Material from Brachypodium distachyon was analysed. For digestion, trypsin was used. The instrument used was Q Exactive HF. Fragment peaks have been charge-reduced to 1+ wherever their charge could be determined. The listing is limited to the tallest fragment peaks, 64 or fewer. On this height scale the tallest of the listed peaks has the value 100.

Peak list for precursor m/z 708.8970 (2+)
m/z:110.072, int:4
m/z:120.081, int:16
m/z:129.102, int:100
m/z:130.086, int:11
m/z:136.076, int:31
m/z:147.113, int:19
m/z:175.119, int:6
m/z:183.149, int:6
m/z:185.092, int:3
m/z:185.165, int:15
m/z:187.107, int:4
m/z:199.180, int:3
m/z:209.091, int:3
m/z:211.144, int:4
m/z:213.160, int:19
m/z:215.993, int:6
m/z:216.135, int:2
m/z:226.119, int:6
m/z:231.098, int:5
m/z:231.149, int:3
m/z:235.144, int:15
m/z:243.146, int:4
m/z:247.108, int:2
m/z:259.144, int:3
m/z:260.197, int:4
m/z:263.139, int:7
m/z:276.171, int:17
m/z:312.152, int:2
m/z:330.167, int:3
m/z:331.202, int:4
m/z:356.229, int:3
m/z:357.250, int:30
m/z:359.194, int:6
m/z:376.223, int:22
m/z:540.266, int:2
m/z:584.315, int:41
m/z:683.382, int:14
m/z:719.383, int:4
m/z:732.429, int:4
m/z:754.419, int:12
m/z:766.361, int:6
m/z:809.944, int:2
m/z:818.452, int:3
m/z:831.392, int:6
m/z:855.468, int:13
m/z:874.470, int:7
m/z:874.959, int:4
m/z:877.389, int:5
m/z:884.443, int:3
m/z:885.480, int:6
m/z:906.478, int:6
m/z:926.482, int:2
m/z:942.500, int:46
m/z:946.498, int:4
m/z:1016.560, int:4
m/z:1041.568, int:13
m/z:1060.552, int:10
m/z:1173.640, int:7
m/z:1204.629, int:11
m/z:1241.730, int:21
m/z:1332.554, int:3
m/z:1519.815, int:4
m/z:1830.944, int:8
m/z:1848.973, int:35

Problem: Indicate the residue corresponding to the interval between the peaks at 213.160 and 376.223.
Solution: The distance between the peaks is 163.063, which fits the residue mass of tyrosine (Y), 163.063.

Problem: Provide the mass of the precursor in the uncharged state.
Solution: 1415.779 Da, obtained as 2 × (m/z − 1.00728).

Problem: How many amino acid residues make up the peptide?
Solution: Residues: 14.

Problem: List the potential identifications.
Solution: LVYVSTAVPAGSPR, 99%

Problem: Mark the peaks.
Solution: 175.12 -> y1, 584.32 -> y6, 683.38 -> y7, 754.42 -> y8, 855.47 -> y9, 942.50 -> y10, 1041.57 -> y11, 1204.63 -> y12, 213.16 -> b2, 376.22 -> b3, 185.17 -> a2, 226.12 -> int PAG, 359.19 -> int VSTA, 136.08 -> immonium Y